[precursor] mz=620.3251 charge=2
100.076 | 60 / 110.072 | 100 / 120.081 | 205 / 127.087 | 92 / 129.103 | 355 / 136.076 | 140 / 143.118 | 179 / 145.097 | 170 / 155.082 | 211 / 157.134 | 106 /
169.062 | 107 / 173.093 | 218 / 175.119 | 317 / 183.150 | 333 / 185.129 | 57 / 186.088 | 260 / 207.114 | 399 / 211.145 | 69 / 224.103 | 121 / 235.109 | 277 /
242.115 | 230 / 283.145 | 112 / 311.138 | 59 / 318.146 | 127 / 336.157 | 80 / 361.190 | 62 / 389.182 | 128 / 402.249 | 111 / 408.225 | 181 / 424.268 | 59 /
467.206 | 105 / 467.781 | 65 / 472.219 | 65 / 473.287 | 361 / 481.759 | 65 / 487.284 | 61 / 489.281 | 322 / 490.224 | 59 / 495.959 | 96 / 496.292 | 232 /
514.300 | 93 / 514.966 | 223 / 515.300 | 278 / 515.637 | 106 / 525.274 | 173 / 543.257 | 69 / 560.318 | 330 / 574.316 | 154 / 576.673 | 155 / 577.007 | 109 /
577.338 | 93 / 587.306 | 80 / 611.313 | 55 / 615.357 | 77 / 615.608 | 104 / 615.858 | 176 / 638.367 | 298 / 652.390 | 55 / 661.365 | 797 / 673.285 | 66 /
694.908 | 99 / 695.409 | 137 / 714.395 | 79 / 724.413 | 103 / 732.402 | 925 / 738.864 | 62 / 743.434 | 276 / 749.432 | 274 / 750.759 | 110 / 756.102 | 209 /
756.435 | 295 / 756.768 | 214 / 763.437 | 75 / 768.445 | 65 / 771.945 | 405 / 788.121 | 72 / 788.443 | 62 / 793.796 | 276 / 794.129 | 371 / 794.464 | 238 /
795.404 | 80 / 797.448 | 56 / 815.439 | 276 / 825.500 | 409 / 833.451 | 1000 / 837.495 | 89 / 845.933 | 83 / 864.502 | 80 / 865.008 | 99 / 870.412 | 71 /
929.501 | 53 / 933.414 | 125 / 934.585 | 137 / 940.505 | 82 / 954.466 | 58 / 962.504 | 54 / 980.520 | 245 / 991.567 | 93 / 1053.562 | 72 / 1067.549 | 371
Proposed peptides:
  ATSFTATASGLGR (0.99)
Modified residues: none
Elemental formula: C52H86N16O19
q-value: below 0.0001
Protein match: Anti-sigma-W factor RsiW (SAMN02745219_02079, A0A1M6HQJ3)
Residues: 365-377
Stretches of unproven order: A1-T2, G10-G12
Fragment annotation: 120.081 [F immonium] | 145.097 [a2] | 155.082 [b2-H2O] | 173.093 [b2] | 175.119 [y1] | 242.115 [b3-H2O] | 318.146 [TSF-H2O internal] | 336.157 [TSF internal] | 389.182 [b4-H2O] | 402.249 [y4] | 408.225 [y9-H2O(2+)] | 481.759 [y10-H2O(2+)] | 489.281 [y5] | 525.274 [y11-H2O(2+)] | 560.318 [y6] | 611.313 [prec-H2O(2+)] | 661.365 [y7] | 714.395 [y8-H2O] | 732.402 [y8] | 815.439 [y9-H2O] | 833.451 [y9] | 962.504 [y10-H2O] | 980.520 [y10] | 1067.549 [y11]

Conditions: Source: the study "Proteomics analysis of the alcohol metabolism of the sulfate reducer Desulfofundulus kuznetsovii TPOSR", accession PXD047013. The sample material stems from Desulfofundulus sp. TPOSR. The sample: strain: TPOSR (DSM 110707); genome: GCF_011393055.1; material: cells; treatment: lactate (20 mM) as electron donor; time: mid-exponential phase. enzyme=trypsin. The fragmentation method was HCD, and the measurements were made on Orbitrap Exploris 480.